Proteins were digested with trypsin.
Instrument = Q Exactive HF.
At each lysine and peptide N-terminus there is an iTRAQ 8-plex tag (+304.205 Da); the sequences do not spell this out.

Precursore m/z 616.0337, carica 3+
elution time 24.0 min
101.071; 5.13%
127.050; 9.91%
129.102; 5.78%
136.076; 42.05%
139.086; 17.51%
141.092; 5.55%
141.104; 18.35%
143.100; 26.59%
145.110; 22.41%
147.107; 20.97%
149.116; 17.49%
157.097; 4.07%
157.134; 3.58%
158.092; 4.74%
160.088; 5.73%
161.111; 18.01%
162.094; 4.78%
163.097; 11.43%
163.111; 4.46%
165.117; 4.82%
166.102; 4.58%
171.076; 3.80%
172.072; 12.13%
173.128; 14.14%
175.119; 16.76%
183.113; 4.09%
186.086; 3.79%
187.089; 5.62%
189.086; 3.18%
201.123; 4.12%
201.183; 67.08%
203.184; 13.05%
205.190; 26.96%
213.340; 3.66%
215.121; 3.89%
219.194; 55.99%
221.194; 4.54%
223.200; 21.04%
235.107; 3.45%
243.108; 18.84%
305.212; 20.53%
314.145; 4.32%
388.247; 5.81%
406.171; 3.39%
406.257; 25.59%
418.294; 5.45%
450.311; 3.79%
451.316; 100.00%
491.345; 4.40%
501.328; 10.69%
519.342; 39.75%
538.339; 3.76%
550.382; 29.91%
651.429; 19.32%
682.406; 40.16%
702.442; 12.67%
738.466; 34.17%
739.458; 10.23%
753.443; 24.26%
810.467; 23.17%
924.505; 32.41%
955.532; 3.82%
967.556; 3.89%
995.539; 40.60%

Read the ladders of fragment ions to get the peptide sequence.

The precursor ion at m/z 616.0337 carries charge 3+, so its neutral mass is 1845.079 Da.

In the y series, reading runs from the C-terminus and begins at water plus a proton (19.018):
y1 451.316: +432.298 = K(+304.21)
y2 550.382: +99.066 = V
y3 651.429: +101.047 = T
y4 738.466: +87.037 = S
From the last y ion to the intact peptide (MH+): 1107.62 = residues not identified by this step

b series, read from the N-terminus, starting from a proton (1.007):
b1 406.257: +405.250 = T with the terminal +304.21
b2 519.342: +113.085 = L/I
b3 682.406: +163.064 = Y
b4 753.443: +71.037 = A
b5 810.467: +57.024 = G
b6 924.505: +114.038 = N
b7 995.539: +71.034 = A

Given the precursor mass, the b ion at 995.539 and the y ion at 738.466 break bonds that are 113.09 apart: L/I

The peptide comes out as TIYAGNALSTVK, calculated mass 1845.082 Da. These steps cannot tell L from I.

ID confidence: very high
Matched peaks: y1 = 451.32 | y2 = 550.38 | y3 = 651.43 | y4 = 738.47 | b1 = 406.26 | b2 = 519.34 | b3 = 682.41 | b4 = 753.44 | b5 = 810.47 | b6 = 924.51 | b7 = 995.54 | b2-18 = 501.33 | a2 = 491.35 | NA-28 internal = 158.09 | ST-18 internal = 171.08 | GN internal = 172.07 | LS-28 internal = 173.13 | LS-18 internal = 183.11 | NA internal = 186.09 | ST internal = 189.09 | LS internal = 201.12 | YA internal = 235.11 | AGN internal = 243.11 | AGNA internal = 314.15 | YAGN internal = 406.17 | immonium Y = 136.08 | intact tag = 305.21